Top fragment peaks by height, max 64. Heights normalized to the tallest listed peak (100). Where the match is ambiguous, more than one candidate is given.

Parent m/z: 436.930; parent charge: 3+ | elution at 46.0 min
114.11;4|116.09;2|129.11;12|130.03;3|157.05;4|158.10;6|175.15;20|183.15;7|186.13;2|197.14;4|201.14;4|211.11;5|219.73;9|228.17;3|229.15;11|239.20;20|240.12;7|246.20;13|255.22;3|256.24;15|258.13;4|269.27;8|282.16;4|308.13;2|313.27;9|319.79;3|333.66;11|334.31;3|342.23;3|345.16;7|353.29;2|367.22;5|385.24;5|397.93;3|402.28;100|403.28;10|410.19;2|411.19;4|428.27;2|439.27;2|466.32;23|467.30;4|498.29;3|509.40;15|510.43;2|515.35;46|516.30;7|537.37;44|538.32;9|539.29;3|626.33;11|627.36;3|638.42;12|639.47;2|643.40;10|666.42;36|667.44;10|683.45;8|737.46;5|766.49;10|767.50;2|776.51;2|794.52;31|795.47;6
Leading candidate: VRPLAEQLGVAR (99%)
Molecular formula: C57H101N19O16; Cleavages seen: 10 of 11
Fragment assignments: 158.10 [y1-NH3] | 175.15 [y1] | 229.15 [y2-NH3] | 239.20 [b2-NH3] | 246.20 [y2] | 256.24 [b2] | 269.27 [b5 2+] | 333.66 [b6 2+] | 345.16 [y3] | 353.29 [b3] | 385.24 [y4-NH3] | 402.28 [y4] | 403.28 [y4 isotope] | 466.32 [b4] | 467.30 [b4 isotope] | 498.29 [y5-NH3] | 509.40 [a5] | 515.35 [y5] | 516.30 [y5 isotope] | 537.37 [b5] | 538.32 [b5 isotope] | 643.40 [y6] | 666.42 [b6] | 667.44 [b6 isotope] | 776.51 [b7-H2O] | 794.52 [b7] | 795.47 [b7 isotope]

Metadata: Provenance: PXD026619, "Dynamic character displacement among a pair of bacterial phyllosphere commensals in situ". Organisms in this study: Rhizobium sp. Leaf68 and Sphingomonas sp. Leaf257. Proteins were subjected to digestion with trypsin. Data were collected with HCD fragmentation on Orbitrap Fusion. Low-resolution MS/MS; allow 0.5 m/z on fragment masses.